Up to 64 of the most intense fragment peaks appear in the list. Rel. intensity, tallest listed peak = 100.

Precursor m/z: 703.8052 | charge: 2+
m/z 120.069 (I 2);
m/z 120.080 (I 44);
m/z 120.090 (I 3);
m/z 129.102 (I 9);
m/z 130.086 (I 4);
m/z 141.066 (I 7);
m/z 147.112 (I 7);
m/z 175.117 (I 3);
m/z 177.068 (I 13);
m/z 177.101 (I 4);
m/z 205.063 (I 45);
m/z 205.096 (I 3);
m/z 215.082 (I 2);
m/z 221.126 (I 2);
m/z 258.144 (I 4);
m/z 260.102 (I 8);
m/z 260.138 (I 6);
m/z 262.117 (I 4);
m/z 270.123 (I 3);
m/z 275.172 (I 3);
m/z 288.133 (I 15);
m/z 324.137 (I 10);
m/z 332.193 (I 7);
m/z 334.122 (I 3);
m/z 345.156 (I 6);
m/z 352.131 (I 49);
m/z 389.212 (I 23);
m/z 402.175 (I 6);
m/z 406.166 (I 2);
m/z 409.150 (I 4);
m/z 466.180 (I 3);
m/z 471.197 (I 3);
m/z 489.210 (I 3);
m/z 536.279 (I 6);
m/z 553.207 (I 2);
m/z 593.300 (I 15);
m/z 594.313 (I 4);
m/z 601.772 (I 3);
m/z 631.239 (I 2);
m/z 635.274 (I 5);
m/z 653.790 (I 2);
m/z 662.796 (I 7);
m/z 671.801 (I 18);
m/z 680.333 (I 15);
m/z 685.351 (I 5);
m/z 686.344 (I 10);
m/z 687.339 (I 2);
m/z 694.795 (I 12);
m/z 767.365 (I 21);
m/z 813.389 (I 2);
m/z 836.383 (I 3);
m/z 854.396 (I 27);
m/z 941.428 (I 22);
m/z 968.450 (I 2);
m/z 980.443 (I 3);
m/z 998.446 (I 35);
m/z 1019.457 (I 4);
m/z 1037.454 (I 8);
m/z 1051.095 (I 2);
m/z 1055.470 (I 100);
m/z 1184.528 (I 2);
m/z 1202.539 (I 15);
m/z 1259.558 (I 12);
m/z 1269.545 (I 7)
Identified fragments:
120.08,imm. F
129.10,y1-H2O
130.09,y1-NH3
141.07,b2-CH4SO
147.11,y1
177.07,a2
177.10,internal-GF-CO
205.06,b2
205.10,internal-GF
258.14,y2-NH3
262.12,internal-GFG
275.17,y2
288.13,b3-CH4SO
324.14,a3
332.19,y3
334.12,b3-H2O
345.16,b4-CH4SO
352.13,b3
389.21,y4
402.18,b5-CH4SO
409.15,b4
489.21,b6-CH4SO
536.28,y5
553.21,b6
593.30,y6
601.77,y13^2
671.80,parent-CH4SO^2
680.33,y7
694.80,parent-H2O^2
767.37,y8
836.38,y9-H2O
854.40,y9
941.43,y10
980.44,y11-H2O
998.45,y11
1037.45,y12-H2O
1055.47,y12
1184.53,y13-H2O
1202.54,y13
1259.56,y14
Candidate: M(+15.99)GFGGSSSSGFGGQK
Posterior probability: 99%
Also possible: none
Modified residues: oxidation on M1 | Elemental formula: C58H87N17O22S | Calculated mass: 1405.5932 Da | Share of listed intensity explained: 87% | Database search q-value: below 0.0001 | Protein match: ATP-dependent RNA helicase glh-4 (glh-4, O76743) | Observed mass: 1405.596 Da | Order not fixed by the main ion series: none

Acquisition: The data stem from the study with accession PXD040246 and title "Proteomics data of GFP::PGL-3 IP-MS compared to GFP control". Sample: Caenorhabditis elegans. Conditions of this sample: material: embryos; treatment: heat stress (26 °C); extract: GFP-Trap immunoprecipitation. Proteolysis was carried out with trypsin. Which instrument and fragmentation? Orbitrap Exploris 480 and HCD.